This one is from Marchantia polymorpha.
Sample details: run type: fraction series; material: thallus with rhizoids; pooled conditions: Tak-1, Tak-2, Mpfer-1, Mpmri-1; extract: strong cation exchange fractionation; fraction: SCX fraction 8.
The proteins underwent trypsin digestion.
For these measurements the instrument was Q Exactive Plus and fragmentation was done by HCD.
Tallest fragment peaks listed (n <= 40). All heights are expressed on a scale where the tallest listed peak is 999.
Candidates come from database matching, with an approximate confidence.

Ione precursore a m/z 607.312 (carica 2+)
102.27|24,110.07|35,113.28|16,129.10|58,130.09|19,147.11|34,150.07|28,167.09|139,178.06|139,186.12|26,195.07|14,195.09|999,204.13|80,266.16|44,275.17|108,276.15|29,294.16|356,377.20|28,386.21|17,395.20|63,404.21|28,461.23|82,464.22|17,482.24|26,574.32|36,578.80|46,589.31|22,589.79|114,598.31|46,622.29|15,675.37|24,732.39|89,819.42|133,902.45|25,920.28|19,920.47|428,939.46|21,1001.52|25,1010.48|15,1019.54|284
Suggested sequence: GHVTSGTLGEAGK
Certainty: 99%
PTMs: none
Elemental formula: C50H84N16O19
Backbone bonds with an ion: 12 of 12
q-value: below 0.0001
Precursor neutral mass: 1212.609 Da
Order not fixed by the main ion series: none
Explained peaks:
147.11	y1
204.13	y2
275.17	y3
404.21	y4
461.23	y5
574.32	y6
675.37	y7
732.39	y8
819.42	y9
920.47	y10
1019.54	y11
578.80	y12++
195.09	b2
294.16	b3
395.20	b4
482.24	b5
377.20	b8++
939.46	b10
1010.48	b11
129.10	y1-H2O
130.09	y1-NH3
186.12	y2-H2O
386.21	y4-H2O
902.45	y10-H2O
1001.52	y11-H2O
276.15	b3-H2O
464.22	b5-H2O
622.29	b7-H2O
167.09	a2
266.16	a3
598.31	p-H2O++
110.07	imm(H)